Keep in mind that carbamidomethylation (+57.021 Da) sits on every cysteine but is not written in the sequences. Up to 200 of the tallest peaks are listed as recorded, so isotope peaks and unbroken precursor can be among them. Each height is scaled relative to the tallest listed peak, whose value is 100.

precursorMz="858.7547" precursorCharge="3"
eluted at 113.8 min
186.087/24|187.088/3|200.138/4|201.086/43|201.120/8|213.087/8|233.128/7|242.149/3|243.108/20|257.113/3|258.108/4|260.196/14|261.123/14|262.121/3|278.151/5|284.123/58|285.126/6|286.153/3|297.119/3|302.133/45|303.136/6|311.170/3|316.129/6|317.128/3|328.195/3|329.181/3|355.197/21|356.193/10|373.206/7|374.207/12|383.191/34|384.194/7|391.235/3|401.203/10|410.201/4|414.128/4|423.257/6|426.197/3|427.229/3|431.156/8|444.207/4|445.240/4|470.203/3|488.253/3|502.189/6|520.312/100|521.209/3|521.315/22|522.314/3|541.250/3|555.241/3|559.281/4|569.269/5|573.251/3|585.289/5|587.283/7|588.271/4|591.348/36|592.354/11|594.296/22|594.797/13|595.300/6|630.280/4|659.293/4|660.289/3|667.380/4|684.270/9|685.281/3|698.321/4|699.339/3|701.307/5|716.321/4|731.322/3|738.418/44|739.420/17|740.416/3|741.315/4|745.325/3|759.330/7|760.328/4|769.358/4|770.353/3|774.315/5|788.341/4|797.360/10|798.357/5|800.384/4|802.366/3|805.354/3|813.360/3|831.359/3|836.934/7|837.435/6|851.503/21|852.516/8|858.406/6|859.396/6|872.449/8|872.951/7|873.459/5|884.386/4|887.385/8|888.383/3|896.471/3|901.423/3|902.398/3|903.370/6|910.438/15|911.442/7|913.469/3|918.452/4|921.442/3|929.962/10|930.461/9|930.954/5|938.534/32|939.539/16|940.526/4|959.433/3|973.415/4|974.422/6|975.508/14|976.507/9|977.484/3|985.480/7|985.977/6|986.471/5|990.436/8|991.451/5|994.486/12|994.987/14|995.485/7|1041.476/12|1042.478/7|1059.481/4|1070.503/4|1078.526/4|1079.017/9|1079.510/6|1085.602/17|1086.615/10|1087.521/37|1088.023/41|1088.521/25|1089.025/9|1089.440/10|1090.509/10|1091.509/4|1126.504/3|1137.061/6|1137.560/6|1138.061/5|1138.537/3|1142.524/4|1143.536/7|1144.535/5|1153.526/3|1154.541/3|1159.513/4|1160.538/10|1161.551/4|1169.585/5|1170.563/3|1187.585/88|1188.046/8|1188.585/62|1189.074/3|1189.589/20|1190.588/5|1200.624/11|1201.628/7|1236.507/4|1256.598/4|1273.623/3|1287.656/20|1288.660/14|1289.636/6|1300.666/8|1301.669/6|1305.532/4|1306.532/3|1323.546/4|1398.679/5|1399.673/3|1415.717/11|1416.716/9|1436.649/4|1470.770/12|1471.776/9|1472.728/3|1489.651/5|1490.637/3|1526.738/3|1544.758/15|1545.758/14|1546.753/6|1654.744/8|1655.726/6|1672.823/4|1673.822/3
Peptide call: AETVWEDAKEQSDFSLFAPYLK
Confidence: 0.99
Precursor mass error: +3.8 ppm | Explained intensity: 61% | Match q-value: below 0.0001 | Protein: Metal-dependent carboxypeptidase (BATR1942_08895, A0ABN3ZD92) | Taxon: Bacillus atrophaeus
Peak assignments: 520.312: y4; 1187.585: y20²⁺; 284.123: b3-H2O; 302.133: b3; 738.418: y6; 201.086: b2; 1088.023: y18²⁺ 13C; 1087.521: y18²⁺; 591.348: y5; 383.191: b4-H2O; 938.534: y8; 1088.521: y18²⁺ 13C2; 521.315: y4 13C; 851.503: y7; 1287.656: y11; 1085.602: y9; 739.420: y6 13C; 939.539: y8 13C; 1544.758: y13; 261.123: internal PY; 260.196: y2; 994.987: y17²⁺ 13C; 1545.758: y13 13C; 1288.660: y11 13C; 374.207: internal PYL; 994.486: y17²⁺; 1200.624: y10; 1415.717: y12; 592.354: y5 13C; 929.962: y16²⁺; 401.203: b4; 1086.615: y9 13C; 1079.017: y18-NH3²⁺; 1089.025: y18²⁺ 13C3; 930.461: y16²⁺ 13C; 1416.716: y12 13C; 431.156: internal WED; 872.449: y15²⁺; 233.128: internal PY-CO; 836.934: y14²⁺; 1201.628: y10 13C; 587.283: b5; 985.480: y17-H2O²⁺; 995.485: y17²⁺ 13C2; 872.951: y15²⁺ 13C; 384.194: b4-H2O 13C; 373.206: a4; 837.435: y14²⁺ 13C; 1137.560: y19²⁺ 13C; 423.257: y3; 316.129: internal WE; 285.126: b3-H2O 13C; 985.977: y17-H2O²⁺ 13C; 1137.061: y19²⁺; 1079.510: y18-NH3²⁺ 13C; 502.189: internal WEDA; 1546.753: y13 13C2; 303.136: b3 13C; 569.269: b5-H2O; 930.954: y16²⁺ 13C2; 1138.061: y19²⁺ 13C2; 1398.679: y12-NH3; 986.471: y17-H2O²⁺ 13C2; 873.459: y15²⁺ 13C2; 1489.651: b13; 1078.526: y18-H2O²⁺; 200.138: internal AK; 258.108: internal EQ; 716.321: b6; 444.207: internal EDAK; 1159.513: b10; 445.240: internal APYL; 884.386: b8-H2O; 698.321: b6-H2O; 522.314: y4 13C2; 745.325: b13²⁺; 1399.673: y12-NH3 13C; 831.359: b7; 1526.738: y13-H2O; 329.181: internal AKE; 902.398: b8; 286.153: internal VW; 311.170: internal AKE-H2O; 921.442: y16-NH3²⁺

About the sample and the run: Material from Bacillus atrophaeus ATCC 9372 was analysed. Sample details: strain: ATCC 9372; material: spores; extract: SDS-PAGE single band, trypsin digest. Digestion protease: trypsin. Data were collected on Q Exactive HF.